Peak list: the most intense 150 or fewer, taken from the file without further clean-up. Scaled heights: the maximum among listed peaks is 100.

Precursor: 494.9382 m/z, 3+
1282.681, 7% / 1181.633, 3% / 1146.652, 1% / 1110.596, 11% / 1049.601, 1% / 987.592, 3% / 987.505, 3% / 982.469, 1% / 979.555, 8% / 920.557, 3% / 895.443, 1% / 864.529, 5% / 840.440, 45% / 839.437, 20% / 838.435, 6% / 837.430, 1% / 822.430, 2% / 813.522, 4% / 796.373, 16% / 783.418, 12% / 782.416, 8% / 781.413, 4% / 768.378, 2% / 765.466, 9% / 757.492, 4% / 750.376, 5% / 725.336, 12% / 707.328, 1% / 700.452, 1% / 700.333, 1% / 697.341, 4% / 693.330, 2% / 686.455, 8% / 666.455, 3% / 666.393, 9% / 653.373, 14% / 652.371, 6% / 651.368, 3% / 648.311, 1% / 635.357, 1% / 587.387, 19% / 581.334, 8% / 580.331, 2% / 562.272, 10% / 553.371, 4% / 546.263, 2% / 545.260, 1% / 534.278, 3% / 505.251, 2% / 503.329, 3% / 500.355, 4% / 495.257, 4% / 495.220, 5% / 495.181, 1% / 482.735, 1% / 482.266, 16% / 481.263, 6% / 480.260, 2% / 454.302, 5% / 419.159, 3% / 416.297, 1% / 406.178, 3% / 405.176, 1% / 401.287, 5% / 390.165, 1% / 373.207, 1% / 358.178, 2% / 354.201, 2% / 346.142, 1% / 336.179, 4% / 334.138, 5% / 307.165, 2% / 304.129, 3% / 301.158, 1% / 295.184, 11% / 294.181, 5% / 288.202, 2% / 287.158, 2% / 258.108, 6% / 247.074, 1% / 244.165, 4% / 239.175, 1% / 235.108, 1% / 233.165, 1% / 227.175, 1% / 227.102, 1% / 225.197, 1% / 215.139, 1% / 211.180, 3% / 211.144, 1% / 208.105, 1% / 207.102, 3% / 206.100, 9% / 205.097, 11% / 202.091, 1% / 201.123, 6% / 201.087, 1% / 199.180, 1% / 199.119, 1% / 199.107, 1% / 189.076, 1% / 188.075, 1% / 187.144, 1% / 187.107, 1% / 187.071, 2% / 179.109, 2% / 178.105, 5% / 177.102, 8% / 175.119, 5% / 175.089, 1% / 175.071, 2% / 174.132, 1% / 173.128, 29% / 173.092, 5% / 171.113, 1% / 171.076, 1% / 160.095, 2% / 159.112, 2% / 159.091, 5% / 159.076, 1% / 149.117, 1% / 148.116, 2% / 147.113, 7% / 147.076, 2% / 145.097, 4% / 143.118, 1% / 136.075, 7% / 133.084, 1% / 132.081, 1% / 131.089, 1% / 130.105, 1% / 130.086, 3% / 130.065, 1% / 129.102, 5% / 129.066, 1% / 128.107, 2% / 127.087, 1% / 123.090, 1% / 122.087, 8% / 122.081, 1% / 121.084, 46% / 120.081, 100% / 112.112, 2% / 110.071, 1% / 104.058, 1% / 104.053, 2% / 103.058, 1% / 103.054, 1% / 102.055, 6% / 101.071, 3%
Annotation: 175.119 y1, 416.297 y3, 503.329 y4, 666.393 y5, 765.466 y6, 864.529 y7, 979.555 y8, 1110.596 y9, 1181.633 y10, 1282.681 y11, 201.123 b2, 373.207 b4, 700.333 b7-H2O, 173.128 a2, 104.053 imm M, 136.075 imm Y, 174.132 a2 M+1
Proposed peptide: TVTAMDVVYSLKR
Estimated confidence: 0.99
Calculated mass: 1481.7912 Da
Error: +1.1 ppm
Intensity explained: 15%
Cleavages seen: 10 of 12
From protein: Histone H4 (LOC104241110, A0A1U7XTQ5)
Position in protein: 81-93
Stretches of unproven order: T1-V2, L11-K12

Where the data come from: Derived from Nicotiana benthamiana. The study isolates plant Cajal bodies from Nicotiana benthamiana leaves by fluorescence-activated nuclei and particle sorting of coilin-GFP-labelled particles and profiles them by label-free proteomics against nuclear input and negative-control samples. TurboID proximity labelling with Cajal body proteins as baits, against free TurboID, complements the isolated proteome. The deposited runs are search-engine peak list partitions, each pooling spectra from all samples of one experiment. Sample conditions: material: leaf nuclear fractions and isolated Cajal bodies; extract: fluorescence-activated sorted nuclei and particles, crosslink reversed; method: label-free, Orbitrap Exploris 480, top20 HCD; pooled peak list. Peptides were generated by digestion with trypsin. Fragment peaks have been charge-reduced to 1+ wherever their charge could be determined.